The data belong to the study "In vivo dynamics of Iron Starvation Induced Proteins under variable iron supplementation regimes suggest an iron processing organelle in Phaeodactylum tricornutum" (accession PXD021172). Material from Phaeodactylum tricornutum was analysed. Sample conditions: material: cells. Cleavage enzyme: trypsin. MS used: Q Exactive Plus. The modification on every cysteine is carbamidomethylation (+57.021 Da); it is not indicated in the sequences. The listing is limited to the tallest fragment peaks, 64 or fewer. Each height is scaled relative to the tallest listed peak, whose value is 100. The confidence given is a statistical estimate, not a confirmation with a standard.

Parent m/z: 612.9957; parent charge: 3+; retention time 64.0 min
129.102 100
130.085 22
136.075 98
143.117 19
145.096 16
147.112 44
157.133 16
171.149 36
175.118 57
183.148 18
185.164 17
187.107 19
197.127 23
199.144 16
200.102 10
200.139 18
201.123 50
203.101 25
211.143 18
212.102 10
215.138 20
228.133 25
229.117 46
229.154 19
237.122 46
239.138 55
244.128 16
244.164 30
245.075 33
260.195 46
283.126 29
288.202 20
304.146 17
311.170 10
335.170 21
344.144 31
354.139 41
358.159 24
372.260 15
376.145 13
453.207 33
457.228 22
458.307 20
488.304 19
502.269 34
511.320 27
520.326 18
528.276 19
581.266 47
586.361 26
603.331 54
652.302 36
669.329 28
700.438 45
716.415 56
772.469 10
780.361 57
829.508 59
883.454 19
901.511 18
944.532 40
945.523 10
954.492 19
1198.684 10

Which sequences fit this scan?
TDHVQAQIDLIDEVLK
Probability correct: 0.99

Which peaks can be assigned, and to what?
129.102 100 y1-H2O
130.085 22 y1-NH3
136.075 98 none
143.117 19 none
145.096 16 none
147.112 44 y1
157.133 16 none
171.149 36 none
175.118 57 none
183.148 18 none
185.164 17 none
187.107 19 none
197.127 23 none
199.144 16 none
200.102 10 none
200.139 18 none
201.123 50 none
203.101 25 none
211.143 18 none
212.102 10 none
215.138 20 none
228.133 25 none
229.117 46 none
229.154 19 none
237.122 46 none
239.138 55 none
244.128 16 none
244.164 30 none
245.075 33 none
260.195 46 y2
283.126 29 none
288.202 20 none
304.146 17 none
311.170 10 none
335.170 21 none
344.144 31 internal DEV
354.139 41 b3
358.159 24 internal IDE
372.260 15 none
376.145 13 none
453.207 33 b4
457.228 22 internal DLID
458.307 20 none
488.304 19 y4
502.269 34 none
511.320 27 none
520.326 18 none
528.276 19 none
581.266 47 b5
586.361 26 none
603.331 54 y5
652.302 36 b6
669.329 28 none
700.438 45 none
716.415 56 y6
772.469 10 none
780.361 57 b7
829.508 59 none
883.454 19 none
901.511 18 none
944.532 40 y8
945.523 10 none
954.492 19 none
1198.684 10 none

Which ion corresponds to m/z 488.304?
m/z 488.304 is identified as y4, representing the last 4 residues (EVLK), charge 1+.

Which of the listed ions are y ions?
y1, y2, y4, y5, y6 and y8.